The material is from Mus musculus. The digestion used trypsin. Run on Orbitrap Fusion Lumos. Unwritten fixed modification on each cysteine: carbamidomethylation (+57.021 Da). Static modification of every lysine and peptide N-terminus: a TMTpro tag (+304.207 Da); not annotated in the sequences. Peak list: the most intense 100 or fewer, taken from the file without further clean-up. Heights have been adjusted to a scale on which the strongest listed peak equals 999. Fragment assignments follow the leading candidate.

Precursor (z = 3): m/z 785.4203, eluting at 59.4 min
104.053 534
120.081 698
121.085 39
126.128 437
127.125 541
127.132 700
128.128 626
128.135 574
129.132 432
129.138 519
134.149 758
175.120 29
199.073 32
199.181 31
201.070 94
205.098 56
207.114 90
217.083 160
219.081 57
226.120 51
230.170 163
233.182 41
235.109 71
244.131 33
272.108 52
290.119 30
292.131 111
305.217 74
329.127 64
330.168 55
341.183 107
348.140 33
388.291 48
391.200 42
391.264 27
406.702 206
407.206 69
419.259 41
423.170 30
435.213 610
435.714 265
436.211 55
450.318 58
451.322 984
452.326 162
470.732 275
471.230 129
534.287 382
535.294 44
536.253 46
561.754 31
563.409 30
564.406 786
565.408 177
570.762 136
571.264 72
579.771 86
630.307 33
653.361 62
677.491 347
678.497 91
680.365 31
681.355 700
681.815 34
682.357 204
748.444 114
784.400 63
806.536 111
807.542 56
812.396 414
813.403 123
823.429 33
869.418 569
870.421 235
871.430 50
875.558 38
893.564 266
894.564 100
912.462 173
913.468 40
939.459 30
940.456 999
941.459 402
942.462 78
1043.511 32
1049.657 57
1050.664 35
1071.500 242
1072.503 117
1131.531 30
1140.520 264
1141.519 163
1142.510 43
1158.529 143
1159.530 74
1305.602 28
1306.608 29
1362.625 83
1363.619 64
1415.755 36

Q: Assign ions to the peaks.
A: 940.456 b6; 451.322 y1; 564.406 y2; 134.149 reporter ion; 127.132 reporter ion; 681.355 b3; 120.081 imm(F); 128.128 reporter ion; 128.135 reporter ion; 869.418 b5; 127.125 reporter ion; 104.053 imm(M); 129.138 reporter ion; 126.128 reporter ion; 129.132 reporter ion; 812.396 b4; 941.459 b6 isotope; 534.287 b2; 677.491 y3; 893.564 y5; 1140.520 b8-H2O; 1071.500 b7; 870.421 b5 isotope; 682.357 b3 isotope; 565.408 y2 isotope; 912.462 a6; 1141.519 b8-H2O isotope; 452.326 y1 isotope; 217.083 int. SE; 1158.529 b8; 813.403 b4 isotope; 1072.503 b7 isotope; 292.131 int. SFG; 806.536 y4; 894.564 y5 isotope; 201.070 int. MS-H2O; 678.497 y3 isotope; 207.114 int. SF-CO; 1362.625 b10; 942.462 b6 2nd isotope; 305.217 intact tag; 1159.530 b8 isotope; 235.109 int. SF; 1363.619 b10 isotope; 784.400 a4; 653.361 a3; 1049.657 y7; 219.081 int. MS; 205.098 int. FG; 807.542 y4 isotope; 330.168 int. SEL; 272.108 int. AMS-H2O; 226.120 int. GVS-H2O; 871.430 b5 2nd isotope; 535.294 b2 isotope; 391.200 int. SFGV; 419.259 b1; 913.468 a6 isotope; 121.085 imm(F) isotope; 875.558 y5-H2O; 1050.664 y7 isotope; 244.131 int. GVS; 199.073 int. SE-H2O; 423.170 int. MSFG; 290.119 int. AMS; 1306.608 b9 isotope; 1305.602 b9; 391.264 a1

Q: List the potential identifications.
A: NDFMGAMSFGVSELLK
Estimated probability: 99%

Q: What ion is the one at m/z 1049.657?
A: The peak at m/z 1049.657 is assigned to y7, which represents the last 7 residues (GVSELLK), charge 1+.

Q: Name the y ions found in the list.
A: y1, y2, y3, y4, y5 and y7.

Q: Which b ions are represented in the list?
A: b1, b2, b3, b4, b5, b6, b7, b8, b9 and b10.